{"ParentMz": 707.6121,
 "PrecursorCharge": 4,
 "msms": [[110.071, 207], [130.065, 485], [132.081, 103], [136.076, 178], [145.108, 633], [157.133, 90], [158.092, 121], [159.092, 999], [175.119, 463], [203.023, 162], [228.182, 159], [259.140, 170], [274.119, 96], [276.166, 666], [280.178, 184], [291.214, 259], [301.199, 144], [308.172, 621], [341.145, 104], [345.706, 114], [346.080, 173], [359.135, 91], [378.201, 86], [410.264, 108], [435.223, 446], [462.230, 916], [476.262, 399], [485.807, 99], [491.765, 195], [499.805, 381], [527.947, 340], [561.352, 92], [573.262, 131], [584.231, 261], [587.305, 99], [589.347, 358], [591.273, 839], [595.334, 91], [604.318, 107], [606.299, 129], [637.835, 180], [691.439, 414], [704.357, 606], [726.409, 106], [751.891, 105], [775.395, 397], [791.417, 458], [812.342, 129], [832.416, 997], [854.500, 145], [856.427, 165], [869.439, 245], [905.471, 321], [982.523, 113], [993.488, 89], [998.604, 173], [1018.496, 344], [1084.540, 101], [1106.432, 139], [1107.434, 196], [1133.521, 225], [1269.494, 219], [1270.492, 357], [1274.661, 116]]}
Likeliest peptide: [+144.1021]-YPALHK[+144.1021]PENQDIDWGALEGETR (prob. 0.99)
Precursor mass error: +0.4 ppm | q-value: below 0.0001 | Observed mass: 2826.419 Da | Order taken from the database: P2-A3, P7-D11, G19-E20
Fragment assignments: imm W (159.092), y8 (832.416), y4 (462.230), y5 (591.273), y2 (276.166), whole tag (145.108), b1 (308.172), y6 (704.357), y1 (175.119), b11^2+ (791.417), int(PALHK[+144.1021]) (691.439), b3 (476.262), y7 (775.395), b6^2+ (499.805), b4 (589.347), y9 (1018.496), b11^3+ (527.947), b13^2+ (905.471), int(PENQD) (584.231), y10 (1133.521), imm H (110.071), a1 (280.178), imm Y (136.076), b6 (998.604), y2-NH3 (259.140), y5-H2O (573.262), y1-NH3 (158.092), int(HK[+144.1021]) (410.264), b5 (726.409), int(PEN) (341.145), a4 (561.352), int(DWG) (359.135)

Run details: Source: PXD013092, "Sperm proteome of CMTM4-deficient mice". Sample: Mus musculus. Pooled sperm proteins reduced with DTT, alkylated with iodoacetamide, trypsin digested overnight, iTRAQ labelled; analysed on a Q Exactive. Sample conditions: material: sperm; itraq mix: Cmtm4 knockout and wild type. For digestion, trypsin was used. Instrument | Q Exactive.